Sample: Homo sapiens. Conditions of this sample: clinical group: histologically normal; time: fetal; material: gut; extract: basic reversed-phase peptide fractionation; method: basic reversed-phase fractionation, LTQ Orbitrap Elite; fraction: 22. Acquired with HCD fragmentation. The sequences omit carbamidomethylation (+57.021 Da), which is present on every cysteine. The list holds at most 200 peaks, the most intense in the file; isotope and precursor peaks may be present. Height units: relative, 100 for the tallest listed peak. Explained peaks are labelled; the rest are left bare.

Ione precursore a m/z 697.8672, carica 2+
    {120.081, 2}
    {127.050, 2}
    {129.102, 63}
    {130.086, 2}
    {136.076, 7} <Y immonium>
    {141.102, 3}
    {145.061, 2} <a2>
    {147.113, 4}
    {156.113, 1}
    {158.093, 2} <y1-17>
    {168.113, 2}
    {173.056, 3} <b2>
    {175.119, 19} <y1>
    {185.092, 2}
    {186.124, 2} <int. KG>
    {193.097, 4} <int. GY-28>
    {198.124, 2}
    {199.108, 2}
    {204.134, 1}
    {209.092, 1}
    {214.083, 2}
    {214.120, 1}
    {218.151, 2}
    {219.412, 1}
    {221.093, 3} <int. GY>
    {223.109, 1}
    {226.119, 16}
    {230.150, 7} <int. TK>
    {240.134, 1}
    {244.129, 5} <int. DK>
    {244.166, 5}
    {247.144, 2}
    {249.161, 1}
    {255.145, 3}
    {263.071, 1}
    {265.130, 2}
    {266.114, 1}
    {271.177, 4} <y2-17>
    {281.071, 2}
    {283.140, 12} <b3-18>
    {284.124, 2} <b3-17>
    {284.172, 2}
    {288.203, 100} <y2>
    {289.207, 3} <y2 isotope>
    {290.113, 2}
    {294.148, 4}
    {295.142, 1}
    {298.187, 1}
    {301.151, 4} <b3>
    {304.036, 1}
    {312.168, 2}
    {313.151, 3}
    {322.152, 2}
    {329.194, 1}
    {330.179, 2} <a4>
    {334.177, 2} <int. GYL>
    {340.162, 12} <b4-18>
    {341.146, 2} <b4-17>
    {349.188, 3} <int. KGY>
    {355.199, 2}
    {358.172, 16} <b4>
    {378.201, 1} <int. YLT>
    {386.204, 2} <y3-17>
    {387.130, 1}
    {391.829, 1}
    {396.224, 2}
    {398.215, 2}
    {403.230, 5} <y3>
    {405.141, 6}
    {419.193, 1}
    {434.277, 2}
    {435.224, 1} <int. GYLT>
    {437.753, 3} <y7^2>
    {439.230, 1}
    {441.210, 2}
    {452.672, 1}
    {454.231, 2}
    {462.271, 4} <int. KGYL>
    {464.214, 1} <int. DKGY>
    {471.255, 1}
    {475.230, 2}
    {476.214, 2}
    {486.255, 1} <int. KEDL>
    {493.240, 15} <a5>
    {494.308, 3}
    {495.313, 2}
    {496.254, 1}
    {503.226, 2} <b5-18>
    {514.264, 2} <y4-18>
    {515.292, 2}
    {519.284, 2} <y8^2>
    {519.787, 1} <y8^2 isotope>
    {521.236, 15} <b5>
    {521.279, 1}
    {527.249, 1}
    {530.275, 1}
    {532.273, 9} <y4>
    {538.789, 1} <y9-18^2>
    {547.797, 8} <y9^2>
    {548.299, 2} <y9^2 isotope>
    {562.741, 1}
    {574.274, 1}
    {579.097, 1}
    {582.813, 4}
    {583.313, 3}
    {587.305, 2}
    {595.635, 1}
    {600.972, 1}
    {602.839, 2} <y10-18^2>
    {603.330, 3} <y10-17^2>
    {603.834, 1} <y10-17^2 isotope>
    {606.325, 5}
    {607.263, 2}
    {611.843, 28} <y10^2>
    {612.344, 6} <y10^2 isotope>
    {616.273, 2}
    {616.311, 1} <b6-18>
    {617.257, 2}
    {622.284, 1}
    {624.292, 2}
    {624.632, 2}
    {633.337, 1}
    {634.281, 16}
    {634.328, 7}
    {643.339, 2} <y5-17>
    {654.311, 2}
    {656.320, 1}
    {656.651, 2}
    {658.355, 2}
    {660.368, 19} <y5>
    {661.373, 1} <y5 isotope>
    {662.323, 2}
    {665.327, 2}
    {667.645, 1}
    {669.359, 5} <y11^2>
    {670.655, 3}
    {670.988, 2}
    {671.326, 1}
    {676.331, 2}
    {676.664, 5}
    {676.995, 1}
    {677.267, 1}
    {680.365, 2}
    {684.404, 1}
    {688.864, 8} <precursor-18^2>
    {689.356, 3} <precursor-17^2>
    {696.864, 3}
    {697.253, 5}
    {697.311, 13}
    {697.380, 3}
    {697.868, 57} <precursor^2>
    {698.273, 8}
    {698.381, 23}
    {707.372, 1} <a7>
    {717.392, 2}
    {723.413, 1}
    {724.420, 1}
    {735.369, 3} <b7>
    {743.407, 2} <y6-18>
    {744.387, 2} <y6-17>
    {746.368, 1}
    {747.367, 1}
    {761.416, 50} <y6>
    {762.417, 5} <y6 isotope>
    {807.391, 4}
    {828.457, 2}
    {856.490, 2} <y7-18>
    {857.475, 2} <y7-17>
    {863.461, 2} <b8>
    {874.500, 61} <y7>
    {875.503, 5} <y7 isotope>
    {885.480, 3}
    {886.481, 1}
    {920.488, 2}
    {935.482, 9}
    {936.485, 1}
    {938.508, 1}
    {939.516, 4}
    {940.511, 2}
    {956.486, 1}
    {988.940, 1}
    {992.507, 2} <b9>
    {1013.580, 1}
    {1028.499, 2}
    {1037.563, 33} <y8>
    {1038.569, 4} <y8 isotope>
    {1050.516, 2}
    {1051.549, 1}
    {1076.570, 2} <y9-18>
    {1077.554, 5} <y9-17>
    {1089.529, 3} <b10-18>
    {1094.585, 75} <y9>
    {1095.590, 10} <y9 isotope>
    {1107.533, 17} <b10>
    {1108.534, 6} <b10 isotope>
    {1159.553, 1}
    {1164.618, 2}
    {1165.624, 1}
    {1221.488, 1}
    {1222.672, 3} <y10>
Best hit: GDKGYLTKEDLR (prob. 0.99)
Mods: none
Calculated mass: 1393.7201 Da
Protein match: Protein S100-A10 (S100A10, P60903)
Protein positions: 21-32
Protein's organism: Homo sapiens
Precursor neutral mass: 1393.720 Da
Order not fixed by the main ion series: none